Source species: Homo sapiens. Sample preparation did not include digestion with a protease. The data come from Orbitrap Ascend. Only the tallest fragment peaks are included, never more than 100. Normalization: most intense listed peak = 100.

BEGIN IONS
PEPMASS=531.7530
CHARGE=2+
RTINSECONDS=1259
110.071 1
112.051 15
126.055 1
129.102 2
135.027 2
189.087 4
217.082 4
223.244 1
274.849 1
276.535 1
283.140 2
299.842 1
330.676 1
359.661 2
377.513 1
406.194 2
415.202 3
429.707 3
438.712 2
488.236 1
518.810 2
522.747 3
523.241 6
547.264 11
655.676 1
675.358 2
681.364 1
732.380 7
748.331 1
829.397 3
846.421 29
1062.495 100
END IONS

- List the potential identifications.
    SENGKGREW (confidence 99%)

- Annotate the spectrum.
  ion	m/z
a_2	189.087
b_2	217.082
y_7-NH3++	415.202
b_8++	429.707
y_8++	488.236
precursor-H2O++	522.747
precursor-NH3++	523.241
y_4	547.264
y_5	675.358
y_6	732.380
y_7-NH3	829.397
y_7	846.421
precursor	1062.495

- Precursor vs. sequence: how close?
  The deviation from the calculated m/z of 531.7518 is +2.3 ppm.

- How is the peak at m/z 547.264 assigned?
  m/z 547.264 is y_4: the last 4 residues (GREW), charge 1+.

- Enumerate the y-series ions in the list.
  y4, y5, y6, y7 and y8.

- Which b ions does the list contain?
  b2 and b8.